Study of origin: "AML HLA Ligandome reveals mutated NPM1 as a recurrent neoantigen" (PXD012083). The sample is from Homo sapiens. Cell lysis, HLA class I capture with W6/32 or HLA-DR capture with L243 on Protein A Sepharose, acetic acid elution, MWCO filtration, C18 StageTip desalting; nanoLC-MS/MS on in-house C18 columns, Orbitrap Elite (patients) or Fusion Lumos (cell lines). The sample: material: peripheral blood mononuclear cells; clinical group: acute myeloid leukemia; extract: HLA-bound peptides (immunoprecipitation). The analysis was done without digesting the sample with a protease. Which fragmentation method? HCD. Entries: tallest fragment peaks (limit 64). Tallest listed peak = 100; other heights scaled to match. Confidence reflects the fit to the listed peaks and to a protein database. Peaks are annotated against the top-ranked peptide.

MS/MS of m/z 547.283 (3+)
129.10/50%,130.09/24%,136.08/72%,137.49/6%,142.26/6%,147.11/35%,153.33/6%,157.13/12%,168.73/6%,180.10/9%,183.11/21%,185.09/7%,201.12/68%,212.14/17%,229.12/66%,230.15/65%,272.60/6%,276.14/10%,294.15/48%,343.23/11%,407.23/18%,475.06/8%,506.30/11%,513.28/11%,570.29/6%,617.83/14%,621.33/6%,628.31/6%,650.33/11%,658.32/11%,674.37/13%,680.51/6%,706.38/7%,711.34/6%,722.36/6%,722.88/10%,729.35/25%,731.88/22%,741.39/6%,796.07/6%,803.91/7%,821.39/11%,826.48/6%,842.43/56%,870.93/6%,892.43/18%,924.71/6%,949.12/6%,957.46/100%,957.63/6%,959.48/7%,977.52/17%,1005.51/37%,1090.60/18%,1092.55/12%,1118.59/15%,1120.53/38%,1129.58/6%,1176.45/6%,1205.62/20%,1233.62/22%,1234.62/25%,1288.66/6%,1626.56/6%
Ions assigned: nothing assigned
Top hit: no peptide assigned
Neutral mass: 1638.827 Da